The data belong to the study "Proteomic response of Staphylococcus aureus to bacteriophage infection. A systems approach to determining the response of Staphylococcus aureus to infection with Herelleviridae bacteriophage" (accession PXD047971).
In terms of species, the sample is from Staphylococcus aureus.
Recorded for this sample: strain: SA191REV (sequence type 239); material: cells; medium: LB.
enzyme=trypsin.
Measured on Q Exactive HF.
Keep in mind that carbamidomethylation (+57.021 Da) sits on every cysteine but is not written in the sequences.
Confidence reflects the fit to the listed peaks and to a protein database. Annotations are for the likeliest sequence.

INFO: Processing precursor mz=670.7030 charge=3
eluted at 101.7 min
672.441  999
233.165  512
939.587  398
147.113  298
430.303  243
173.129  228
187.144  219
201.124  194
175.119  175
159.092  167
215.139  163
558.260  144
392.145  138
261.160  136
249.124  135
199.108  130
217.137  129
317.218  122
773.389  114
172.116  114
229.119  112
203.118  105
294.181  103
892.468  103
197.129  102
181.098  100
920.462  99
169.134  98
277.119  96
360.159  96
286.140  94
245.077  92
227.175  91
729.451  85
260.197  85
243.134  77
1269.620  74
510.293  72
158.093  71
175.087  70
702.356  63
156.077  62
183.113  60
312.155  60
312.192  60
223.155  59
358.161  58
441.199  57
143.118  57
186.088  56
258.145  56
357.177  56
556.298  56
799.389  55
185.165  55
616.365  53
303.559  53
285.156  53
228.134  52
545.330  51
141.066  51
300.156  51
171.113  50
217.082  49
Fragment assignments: y1 147.113, a2 233.165, y2 260.197, b2 261.160, int. DLG 286.140, int. LAD 300.156, y3 317.218, int. ADLG 357.177, int. EDL 358.161, int. FED 392.145, y4 430.303, int. PLLAD 510.293, y5 545.330, y6 616.365, y7 729.451, y9 939.587
Peptide call: IFEDLTTNHPLLADLGIK (firm)
Formula: C92H148N22O28
Theoretical neutral mass: 2009.0833 Da
Share of listed intensity explained: 31%
Cleavages seen: 9 of 17
Observed mass: 2009.087 Da
Order taken from the database: I1-F2, E3-H9, P10-L11